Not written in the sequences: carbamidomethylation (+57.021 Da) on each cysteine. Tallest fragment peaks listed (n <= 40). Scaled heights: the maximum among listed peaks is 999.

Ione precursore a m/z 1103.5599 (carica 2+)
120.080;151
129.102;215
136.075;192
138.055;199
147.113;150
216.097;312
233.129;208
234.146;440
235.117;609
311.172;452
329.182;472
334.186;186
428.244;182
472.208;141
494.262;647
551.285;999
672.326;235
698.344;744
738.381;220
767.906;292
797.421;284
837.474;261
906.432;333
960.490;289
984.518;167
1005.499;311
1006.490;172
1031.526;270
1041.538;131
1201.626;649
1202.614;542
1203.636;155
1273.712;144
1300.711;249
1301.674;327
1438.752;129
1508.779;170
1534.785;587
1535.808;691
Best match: ISQVEDPHVGLAYVFGPYSK, 0.99
Mods: none; Intensity explained: 74%; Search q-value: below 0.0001; Organism: Rattus norvegicus; Observed mass: 2205.105 Da; Order taken from the database: I1-Q3, E5-D6, P7-H8, G10-L11, P17-Y18
Peak labels:
120.080;151 [imm. F]
129.102;215 [y1-H2O]
136.075;192 [imm. Y]
138.055;199 [unknown]
147.113;150 [y1]
216.097;312 [internal SQ]
233.129;208 [unknown]
234.146;440 [y2]
235.117;609 [internal PH]
311.172;452 [b3-H2O]
329.182;472 [b3]
334.186;186 [internal PHV]
428.244;182 [b4]
472.208;141 [internal QVED]
494.262;647 [y4]
551.285;999 [y5]
672.326;235 [b6]
698.344;744 [y6]
738.381;220 [unknown]
767.906;292 [y14 2+]
797.421;284 [y7]
837.474;261 [unknown]
906.432;333 [b8]
960.490;289 [y8]
984.518;167 [unknown]
1005.499;311 [b9]
1006.490;172 [unknown]
1031.526;270 [y9]
1041.538;131 [unknown]
1201.626;649 [y11]
1202.614;542 [unknown]
1203.636;155 [unknown]
1273.712;144 [unknown]
1300.711;249 [y12]
1301.674;327 [unknown]
1438.752;129 [unknown]
1508.779;170 [b14]
1534.785;587 [y14]
1535.808;691 [unknown]

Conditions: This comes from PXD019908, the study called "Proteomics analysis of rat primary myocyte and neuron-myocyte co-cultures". The specimen is from Rattus norvegicus. Proteins were cut into peptides with trypsin. The peptides were measured on Q Exactive.